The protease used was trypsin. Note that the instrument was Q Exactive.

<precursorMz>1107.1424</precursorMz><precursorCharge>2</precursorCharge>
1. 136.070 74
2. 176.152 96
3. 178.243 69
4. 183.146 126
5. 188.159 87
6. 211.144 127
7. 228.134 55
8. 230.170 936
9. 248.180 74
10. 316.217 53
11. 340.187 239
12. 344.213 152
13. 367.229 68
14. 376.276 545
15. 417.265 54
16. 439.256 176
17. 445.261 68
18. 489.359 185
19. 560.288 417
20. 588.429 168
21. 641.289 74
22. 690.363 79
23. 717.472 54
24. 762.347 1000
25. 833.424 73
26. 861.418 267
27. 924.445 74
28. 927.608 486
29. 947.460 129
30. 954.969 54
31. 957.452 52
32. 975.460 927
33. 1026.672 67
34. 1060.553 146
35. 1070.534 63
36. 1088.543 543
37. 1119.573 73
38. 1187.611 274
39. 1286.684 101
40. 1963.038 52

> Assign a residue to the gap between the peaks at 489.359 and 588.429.
The match is valine (V): gap 99.070, residue mass 99.068.

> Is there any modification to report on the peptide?
Yes. Modification entry: a TMT 6/10/11-plex tag on the N-terminus and a TMT 6/10/11-plex tag on K16.

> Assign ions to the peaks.
762.347 -> b5 | 230.170 -> intact tag | 975.460 -> b7 | 376.276 -> y1 | 1088.543 -> b8 | 927.608 -> y6 | 560.288 -> b3 | 1187.611 -> b9 | 861.418 -> b6 | 340.187 -> internal-PLE | 489.359 -> y2 | 439.256 -> internal-VPLE | 588.429 -> y3 | 344.213 -> b1 | 1060.553 -> a8 | 947.460 -> a7 | 211.144 -> internal-PL | 1286.684 -> b10 | 833.424 -> a6 | 445.261 -> b2 | 1026.672 -> y7 | 1070.534 -> b8-H2O | 228.134 -> internal-NL | 417.265 -> a2 | 717.472 -> y4 | 316.217 -> a1 | 957.452 -> b7-H2O

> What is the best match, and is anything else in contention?
(tmt)-NTDSDVNLVVPLEVIK(tmt) - 0.99

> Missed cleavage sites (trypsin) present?
No, none.

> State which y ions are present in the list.
y1, y2, y3, y4, y6 and y7.

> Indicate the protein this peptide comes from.
Cap-specific mRNA (nucleoside-2'-O-)-methyltransferase 1 (CMTR1, Q8N1G2), residues 472 to 487.